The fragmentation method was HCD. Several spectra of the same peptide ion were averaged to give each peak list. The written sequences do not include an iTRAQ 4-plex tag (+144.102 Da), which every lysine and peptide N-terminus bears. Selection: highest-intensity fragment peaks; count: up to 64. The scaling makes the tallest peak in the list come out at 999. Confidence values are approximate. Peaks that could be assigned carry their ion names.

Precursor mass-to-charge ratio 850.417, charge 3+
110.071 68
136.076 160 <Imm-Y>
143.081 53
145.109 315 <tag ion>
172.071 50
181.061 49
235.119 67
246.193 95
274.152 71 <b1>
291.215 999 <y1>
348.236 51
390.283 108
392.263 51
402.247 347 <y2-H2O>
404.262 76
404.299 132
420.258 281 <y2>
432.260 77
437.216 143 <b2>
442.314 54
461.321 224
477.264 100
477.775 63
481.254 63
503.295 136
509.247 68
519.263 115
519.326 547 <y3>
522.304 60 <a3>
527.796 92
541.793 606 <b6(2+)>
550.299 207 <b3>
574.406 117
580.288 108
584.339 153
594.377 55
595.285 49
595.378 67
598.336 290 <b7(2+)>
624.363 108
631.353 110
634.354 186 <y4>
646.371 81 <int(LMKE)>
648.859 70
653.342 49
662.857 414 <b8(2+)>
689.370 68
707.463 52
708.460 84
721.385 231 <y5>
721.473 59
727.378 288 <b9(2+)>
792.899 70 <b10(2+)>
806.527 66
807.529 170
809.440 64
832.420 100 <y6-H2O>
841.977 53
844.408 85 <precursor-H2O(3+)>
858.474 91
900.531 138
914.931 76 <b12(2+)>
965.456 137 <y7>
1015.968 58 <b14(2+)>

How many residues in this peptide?
Length: 17 residues.

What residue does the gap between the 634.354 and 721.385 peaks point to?
Gap 87.031: serine (S), residue mass 87.032.

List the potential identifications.
EYLMKELEEMDESDVEK
Reliability: 99%

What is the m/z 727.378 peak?
The identity of the m/z 727.378 peak is b9(2+): the first 9 residues (EYLMKELEE), charge 2+.

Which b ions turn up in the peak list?
b1, b2, b3, b6, b7, b8, b9, b10, b12 and b14.